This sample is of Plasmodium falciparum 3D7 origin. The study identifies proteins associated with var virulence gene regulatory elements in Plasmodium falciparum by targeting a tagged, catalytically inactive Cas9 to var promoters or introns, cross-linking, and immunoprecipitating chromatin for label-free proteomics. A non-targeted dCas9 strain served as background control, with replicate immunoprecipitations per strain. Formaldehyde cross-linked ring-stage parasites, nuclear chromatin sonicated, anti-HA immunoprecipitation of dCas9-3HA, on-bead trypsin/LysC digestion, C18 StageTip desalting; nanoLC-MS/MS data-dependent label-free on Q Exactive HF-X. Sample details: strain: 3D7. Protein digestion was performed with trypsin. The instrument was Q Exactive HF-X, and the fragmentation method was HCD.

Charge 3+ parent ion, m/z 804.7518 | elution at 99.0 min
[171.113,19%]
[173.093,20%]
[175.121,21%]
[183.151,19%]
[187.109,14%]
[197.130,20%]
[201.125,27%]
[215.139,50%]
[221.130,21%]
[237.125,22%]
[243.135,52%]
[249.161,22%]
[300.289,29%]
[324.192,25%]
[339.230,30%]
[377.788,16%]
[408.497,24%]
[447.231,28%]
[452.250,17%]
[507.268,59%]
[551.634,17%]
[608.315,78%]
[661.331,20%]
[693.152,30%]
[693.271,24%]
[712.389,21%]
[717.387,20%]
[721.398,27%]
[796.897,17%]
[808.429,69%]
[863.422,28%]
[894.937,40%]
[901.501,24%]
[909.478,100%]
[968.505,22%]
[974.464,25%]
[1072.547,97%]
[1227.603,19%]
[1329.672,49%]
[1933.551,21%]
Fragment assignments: 175.121 y1 | 507.268 y4 | 608.315 y5 | 721.398 y6 | 808.429 y7 | 909.478 y8 | 1072.547 y9 | 1329.672 y12 | 243.135 b2 | 712.389 b7 | 1227.603 b13 | 324.192 b3-18 | 452.250 b5-18 | 215.139 a2 | 171.113 VA internal | 201.125 TV internal
Best hit: ELVAGEIGNTVGSIYTSLTGFQR
Match probability: 0.99
Not ruled out: -
Calculated mass: 2411.2333 Da | Share of listed intensity explained: 57% | Bond coverage: 11 of 22 | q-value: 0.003 | Protein: Arginyl-tRNA--protein transferase (PF3D7_0212900, O96210) | Location: 257-279 | Species: Plasmodium falciparum | Precursor neutral mass: 2411.234 Da